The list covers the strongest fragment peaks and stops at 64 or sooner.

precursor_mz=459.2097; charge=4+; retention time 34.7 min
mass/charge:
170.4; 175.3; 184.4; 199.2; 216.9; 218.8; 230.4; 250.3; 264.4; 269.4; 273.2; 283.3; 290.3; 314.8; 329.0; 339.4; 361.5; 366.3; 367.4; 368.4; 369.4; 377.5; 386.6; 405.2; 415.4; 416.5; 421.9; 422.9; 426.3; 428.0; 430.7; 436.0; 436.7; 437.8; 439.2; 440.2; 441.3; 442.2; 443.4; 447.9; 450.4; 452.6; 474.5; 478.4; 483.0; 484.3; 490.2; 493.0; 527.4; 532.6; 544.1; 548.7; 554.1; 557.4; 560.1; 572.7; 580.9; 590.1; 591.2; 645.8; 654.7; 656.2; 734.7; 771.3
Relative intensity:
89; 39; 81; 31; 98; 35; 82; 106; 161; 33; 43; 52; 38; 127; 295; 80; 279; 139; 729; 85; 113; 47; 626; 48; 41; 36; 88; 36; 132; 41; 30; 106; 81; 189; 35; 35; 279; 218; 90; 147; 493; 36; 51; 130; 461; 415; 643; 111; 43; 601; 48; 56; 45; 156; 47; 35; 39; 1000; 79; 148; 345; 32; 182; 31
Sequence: (tmt)-HC(cam)EDVNEC(cam)ETRR [0.99]
Chemical formula: C68[13C]4H117N24[15N]O27S2 | Precursor mass error: +0.0 ppm | Source protein: Fibulin-2 (Fbln2, P37889) | Protein positions: 977-988 | Measured neutral mass: 1832.810 Da
Fragment assignments: 175.3: y1; 216.9: y3++; 483.0: y7++; 532.6: y8++; 590.1: y9++; 654.7: y10++; 734.7: y11++; 490.2: y11+++; 367.4: b1; 184.4: b1++; 527.4: b2; 264.4: b2++; 656.2: b3; 771.3: b4; 386.6: b4++; 436.0: b5++; 493.0: b6++; 557.4: b7++; 368.4: b1 iso1

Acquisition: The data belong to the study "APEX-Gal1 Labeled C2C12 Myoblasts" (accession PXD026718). organism=Mus musculus. Sample details: strain: C2C12; material: myoblast cells; treatment: APEX-galectin-1 proximity labeling; extract: streptavidin enrichment of biotinylated proteins. Protease used: trypsin. The peptide ions were fragmented by CID; the mass spectrometer was Orbitrap Fusion. Fragment masses are of low resolution, good to about 0.5 m/z.